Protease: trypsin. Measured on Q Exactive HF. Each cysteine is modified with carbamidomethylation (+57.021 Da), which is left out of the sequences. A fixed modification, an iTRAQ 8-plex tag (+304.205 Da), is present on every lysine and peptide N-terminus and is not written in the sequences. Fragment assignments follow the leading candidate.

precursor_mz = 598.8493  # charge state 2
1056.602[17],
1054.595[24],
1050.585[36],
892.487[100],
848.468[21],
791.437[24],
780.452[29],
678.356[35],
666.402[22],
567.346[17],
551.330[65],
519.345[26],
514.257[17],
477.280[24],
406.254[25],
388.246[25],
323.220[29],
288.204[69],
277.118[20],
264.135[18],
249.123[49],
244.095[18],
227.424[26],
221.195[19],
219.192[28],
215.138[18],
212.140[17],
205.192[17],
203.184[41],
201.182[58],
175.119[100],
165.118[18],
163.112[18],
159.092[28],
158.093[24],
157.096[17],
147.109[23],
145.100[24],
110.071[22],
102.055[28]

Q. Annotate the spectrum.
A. 175.119 y1, 288.204 y2, 678.356 y5, 791.437 y6, 406.254 b1, 519.345 b2, 666.402 b3, 780.452 b4, 158.093 y1-NH3, 514.257 y4-NH3, 892.487 b5-NH3, 102.055 immonium E

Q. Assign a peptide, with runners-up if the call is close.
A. TLFNELR (confidence 98%)

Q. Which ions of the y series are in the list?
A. y1, y2, y5 and y6.